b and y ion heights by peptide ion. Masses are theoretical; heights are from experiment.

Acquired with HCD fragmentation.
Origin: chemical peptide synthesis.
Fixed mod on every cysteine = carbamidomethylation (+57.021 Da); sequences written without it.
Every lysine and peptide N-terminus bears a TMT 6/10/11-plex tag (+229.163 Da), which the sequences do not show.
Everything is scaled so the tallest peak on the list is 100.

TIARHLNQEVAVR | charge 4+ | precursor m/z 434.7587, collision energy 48
175.119 100 y1+
270.171 4 b5+++
274.187 22 y2+
331.218 33 b1+
336.224 82 b4++
345.224 81 y3+
345.880 6 b7+++
404.753 39 b5++
444.302 60 b2+
461.295 7 b6++
515.339 21 b3+
518.317 15 b7++
573.336 7 y5+
582.346 3 b8++
671.440 13 b4+
701.394 1 y6+

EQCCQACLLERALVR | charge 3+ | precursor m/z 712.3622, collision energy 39
175.119 100 y1+
274.187 10 y2+
307.708 16 y5++
359.213 31 b1+
372.230 2 y6++
387.271 8 y3+
428.772 3 y7++
458.309 22 y4+
485.314 4 y8++
487.271 39 b2+
565.329 2 y9++
600.848 4 y10++
614.410 4 y5+
647.302 36 b3+
664.877 2 y11++
744.892 3 y12++
807.333 14 b4+
824.908 4 y13++
856.536 2 y7+
874.908 4 b12++
888.937 4 y14++
931.450 5 b13++
935.391 10 b5+
980.984 5 b14++
1006.428 10 b6+
1166.459 4 b7+

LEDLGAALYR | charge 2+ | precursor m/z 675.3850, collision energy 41
175.119 88 y1+
338.182 14 y2+
343.254 30 b1+
451.266 7 y3+
472.297 23 b2+
522.303 8 y4+
587.324 90 b3+
593.341 6 y5+
650.362 16 y6+
700.408 17 b4+
757.429 70 b5+
763.446 100 y7+
828.466 79 b6+
878.473 20 y8+
899.504 61 b7+
1007.516 18 y9+
1012.588 10 b8+

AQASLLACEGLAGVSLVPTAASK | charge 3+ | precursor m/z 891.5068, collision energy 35
301.207 6 b1+
376.276 33 y1+
402.245 4 y6++
429.266 2 b2+
463.308 17 y2+
500.303 3 b3+
534.345 8 y3+
605.382 8 y4+
700.419 19 b5+
706.430 7 y5+
803.482 100 y6+
813.503 35 b6+
884.540 43 b7+
902.551 20 y7+
1015.635 5 y8+
1043.593 3 y19++
1044.571 12 b8+
1102.667 13 y9+
1173.614 8 b9+
1230.635 17 b10+
1343.719 10 b11+
1414.756 6 b12+
1471.778 4 b13+

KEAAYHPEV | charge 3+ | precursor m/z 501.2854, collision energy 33
247.129 4 y2+
344.182 56 y3+
358.739 3 b2++
394.258 4 b3++
429.776 23 b4++
511.308 83 b5++
579.837 100 b6++
858.545 5 b4+
1021.608 18 b5+

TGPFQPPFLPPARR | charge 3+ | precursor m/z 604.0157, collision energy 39
175.119 62 y1+
250.159 7 y4++
298.685 37 y5++
331.220 14 y2+
355.227 5 y6++
388.239 79 b2+
477.288 19 y8++
485.292 7 b3+
499.310 17 y4+
525.814 49 y9++
596.363 70 y5+
632.361 68 b4+
709.447 9 y6+
740.415 5 y13++
760.419 100 b5+
818.464 9 b13++
856.515 8 y7+
953.568 16 y8+
1050.621 17 y9+
1101.593 5 b8+
1214.677 3 b9+

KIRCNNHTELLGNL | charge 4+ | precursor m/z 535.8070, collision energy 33
132.102 8 y1+
246.145 3 y2+
303.166 1 y3+
416.250 1 y4+
461.268 8 b7+++
494.950 11 b8+++
537.964 100 b9+++
575.659 46 b10+++
613.354 7 b11+++
622.869 6 b6++
632.361 8 b12+++
670.375 3 b13+++
691.398 8 b7++
741.922 2 b8++
806.443 9 b9++
862.985 3 b10++

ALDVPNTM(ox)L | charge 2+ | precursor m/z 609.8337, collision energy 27
279.137 23 y2+
301.207 1 b1+
380.185 15 y3+
414.291 2 b2+
529.318 23 b3+
591.281 27 y5+
628.387 100 b4+
725.440 2 b5+
839.482 22 b6+
940.530 13 b7+

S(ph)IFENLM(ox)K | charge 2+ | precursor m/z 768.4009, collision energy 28
376.276 79 y1+
397.169 100 b1+
510.253 11 b2+
523.311 31 y2+
636.395 26 y3+
657.321 44 b3+
750.438 58 y4+
786.364 45 b4+
879.481 31 y5+
900.407 21 b5+
1013.491 17 b6+
1026.549 47 y6+
1139.633 39 y7+
1160.526 8 b7+

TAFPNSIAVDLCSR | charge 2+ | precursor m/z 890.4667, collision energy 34
175.119 14 y1+
262.151 6 y2+
331.218 31 b1+
402.255 75 b2+
422.182 5 y3+
535.266 99 y4+
549.323 100 b3+
616.309 3 y11++
650.293 6 y5+
749.361 6 y6+
760.419 6 b5+
820.398 18 y7+
847.451 18 b6+
933.482 6 y8+
960.535 13 b7+
1020.514 7 y9+
1031.572 11 b8+
1130.641 8 b9+
1134.557 6 y10+
1231.610 90 y11+
1245.668 27 b10+
1358.752 6 b11+
1378.678 21 y12+
1449.715 21 y13+
1605.814 4 b13+